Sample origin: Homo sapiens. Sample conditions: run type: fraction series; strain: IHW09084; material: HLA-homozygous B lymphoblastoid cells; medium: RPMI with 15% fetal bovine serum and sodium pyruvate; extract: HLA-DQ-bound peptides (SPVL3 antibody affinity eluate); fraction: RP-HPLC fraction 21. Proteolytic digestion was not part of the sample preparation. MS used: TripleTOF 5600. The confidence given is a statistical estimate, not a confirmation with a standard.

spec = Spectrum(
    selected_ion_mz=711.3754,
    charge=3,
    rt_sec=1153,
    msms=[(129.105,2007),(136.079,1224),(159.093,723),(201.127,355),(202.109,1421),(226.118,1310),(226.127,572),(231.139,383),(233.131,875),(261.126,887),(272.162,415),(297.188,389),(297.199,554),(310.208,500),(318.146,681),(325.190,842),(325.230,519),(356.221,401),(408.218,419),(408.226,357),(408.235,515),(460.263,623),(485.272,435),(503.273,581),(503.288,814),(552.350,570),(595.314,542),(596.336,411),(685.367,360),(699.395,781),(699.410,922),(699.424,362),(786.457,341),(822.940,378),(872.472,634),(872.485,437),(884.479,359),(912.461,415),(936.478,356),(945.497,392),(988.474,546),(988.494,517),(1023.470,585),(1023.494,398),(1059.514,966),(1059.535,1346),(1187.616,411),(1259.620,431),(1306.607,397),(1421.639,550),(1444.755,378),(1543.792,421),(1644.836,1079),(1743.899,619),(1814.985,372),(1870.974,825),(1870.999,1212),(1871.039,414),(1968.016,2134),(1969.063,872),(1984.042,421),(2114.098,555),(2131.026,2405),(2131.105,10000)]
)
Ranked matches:
- YPGAVTVAWKADSSPVKAGVE (prob. 99%)
Molecular formula: C97H150N24O30
Calculated monoisotopic mass: 2131.0950 Da
Precursor error: +4.4 ppm
Intensity explained: 36%
Neutral mass: 2131.104 Da
Stretches of unproven order: A8-W9, P15-V16, K17-E21
Peak labels: immonium W = 159.093, int PGA = 226.118, a2 = 233.131, b2 = 261.126, int AVT = 272.162, b3 = 318.146, int PGAV = 325.190, y5-H2O = 485.272, y5 = 503.288, int PVKAGV = 552.350, y7 = 699.410, y16++ = 822.940, y17++ = 872.472, y19++ = 936.478, b9 = 945.497, y10 = 988.494, y11 = 1059.535, y12 = 1187.616, b12 = 1259.620, y14 = 1444.755, y15 = 1543.792, y16 = 1644.836, y17 = 1743.899, y18 = 1814.985, b20-NH3 = 1968.016, y20 = 1969.063